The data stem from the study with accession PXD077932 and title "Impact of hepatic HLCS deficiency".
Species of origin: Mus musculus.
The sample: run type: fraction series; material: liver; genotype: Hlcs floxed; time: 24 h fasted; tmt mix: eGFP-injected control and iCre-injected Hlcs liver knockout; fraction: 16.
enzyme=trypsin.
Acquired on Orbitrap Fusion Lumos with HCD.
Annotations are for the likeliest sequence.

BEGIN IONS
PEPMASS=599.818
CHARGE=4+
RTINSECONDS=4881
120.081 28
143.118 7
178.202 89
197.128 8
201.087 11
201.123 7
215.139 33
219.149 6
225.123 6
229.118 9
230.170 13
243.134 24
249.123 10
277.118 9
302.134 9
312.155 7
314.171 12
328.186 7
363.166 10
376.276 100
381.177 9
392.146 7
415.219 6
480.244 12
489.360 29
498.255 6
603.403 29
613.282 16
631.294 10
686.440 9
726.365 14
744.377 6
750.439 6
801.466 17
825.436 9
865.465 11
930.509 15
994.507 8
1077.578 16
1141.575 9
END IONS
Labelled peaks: y1 +K[TMT6plex] = 376.28; y2 +L = 489.36; y3 +N = 603.40; y4 +M[Oxidation] = 750.44; y5 +D = 865.47; y6 +E = 994.51; y7 +F = 1141.58; b2 +EL = 243.13; b6 = 631.29; b7 +L = 744.38; y4-CH4SO = 686.44; y5-CH4SO = 801.47; y6-CH4SO = 930.51; y7-CH4SO = 1077.58; b2-H2O = 225.12; b3-H2O = 312.16; b5-H2O = 498.26; b6-H2O = 613.28; b7-H2O = 726.37; b8-H2O = 825.44; a2 = 215.14; int EA = 201.09; int LS = 201.12; int DL = 229.12; int FE-CO = 249.12; int FE = 277.12; int SVD = 302.13; int IEA = 314.17; int VDL = 328.19; int FED = 392.15; int SVDL = 415.22; imm. F = 120.08; intact tag = 230.17
Leading candidate: ELSSVDLVIEAVFEDM[Oxidation]NLK[TMT6plex]
Est. probability: 0.99
Close rivals: none
Matched intensity: 78%
Protein: Peroxisomal bifunctional enzyme (Ehhadh, Q9DBM2)
Species: Mus musculus
Order not fixed by the main ion series: E1-L2, S3-D6, V8-V12